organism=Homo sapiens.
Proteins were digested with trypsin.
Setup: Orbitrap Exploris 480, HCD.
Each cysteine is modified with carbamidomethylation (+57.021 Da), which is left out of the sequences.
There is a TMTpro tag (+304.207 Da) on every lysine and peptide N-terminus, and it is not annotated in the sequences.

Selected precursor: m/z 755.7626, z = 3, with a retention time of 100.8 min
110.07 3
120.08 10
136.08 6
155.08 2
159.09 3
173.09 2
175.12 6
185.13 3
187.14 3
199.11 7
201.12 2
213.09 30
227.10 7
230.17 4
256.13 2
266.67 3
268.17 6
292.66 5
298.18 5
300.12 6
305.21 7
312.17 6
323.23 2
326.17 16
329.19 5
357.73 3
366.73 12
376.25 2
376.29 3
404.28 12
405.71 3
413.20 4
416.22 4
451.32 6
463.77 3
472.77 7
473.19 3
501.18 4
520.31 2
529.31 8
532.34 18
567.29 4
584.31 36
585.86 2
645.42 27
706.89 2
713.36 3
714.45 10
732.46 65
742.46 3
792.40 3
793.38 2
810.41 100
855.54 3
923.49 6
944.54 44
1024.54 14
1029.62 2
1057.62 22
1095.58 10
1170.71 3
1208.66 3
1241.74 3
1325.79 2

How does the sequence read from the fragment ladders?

The 3+ precursor at m/z 755.7626 corresponds to a neutral mass of 2264.266 Da.

The y ladder begins at 19.018 (water plus a proton) and is read from the C-terminus:
y1 175.12: +156.10 = R
y3 329.19: +154.07 = possibly G + P
y4 416.22: +87.03 = S
y6 584.31: +168.09 = possibly A + P
y7 713.36: +129.05 = E
y8 810.41: +97.05 = P
y9 923.49: +113.08 = L/I
y10 1024.54: +101.05 = T
y11 1095.58: +71.04 = A
y12 1208.66: +113.08 = L/I
Last y -> MH+ (whole peptide): 1056.61 = unidentified residues

b ladder, starting at 1.007 for a proton, read from the N-terminus:
b1 404.28: +403.27 = V with the terminal +304.21
b2 532.34: +128.06 = Q
b3 645.42: +113.08 = L/I
b4 732.46: +87.04 = S
b6 944.54: +212.08 = possibly D + P
b7 1057.62: +113.08 = L/I
b8 1170.71: +113.09 = L/I
b9 1241.74: +71.03 = A

These steps get as far as VQLS(212.08 Da)LLATLPE(168.09 Da)S(154.07 Da)R, leaving the gaps open. Leu and Ile weigh the same, so both are written L.

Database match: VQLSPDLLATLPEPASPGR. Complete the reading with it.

PD accounts for the 212.08 gap (calc. 212.080).
PA accounts for the 168.09 gap (calc. 168.090).
PG accounts for the 154.07 gap (calc. 154.074).
Whole peptide: calculated 2264.270 Da, measured 2264.266.

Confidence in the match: 99%
Peak annotations: y8 810.41, b4 732.46, b6 944.54, y6 584.31, internal PD 213.09, b3 645.42, b7 1057.62, b2 532.34, internal PDL 326.17, y10 1024.54, b1 404.28, b4-H2O 714.45, y11 1095.58, internal PE 227.10, internal PE-CO 199.11, whole tag 305.21, y9 923.49, y1 175.12, y3-NH3 312.17, internal SPD 300.12, y3 329.19, internal LSP 298.18, y6 2+ 292.66, y6-NH3 567.29, internal LSPD 413.20, y4 416.22, y7 713.36, y8-H2O 792.40, a1 376.29, y8 2+ 405.71, b8 1170.71, internal LA 185.13, y12 1208.66, b9 1241.74, internal LS 201.12, a7 1029.62, y8-NH3 793.38, internal PG 155.08, internal PAS 256.13, internal AT 173.09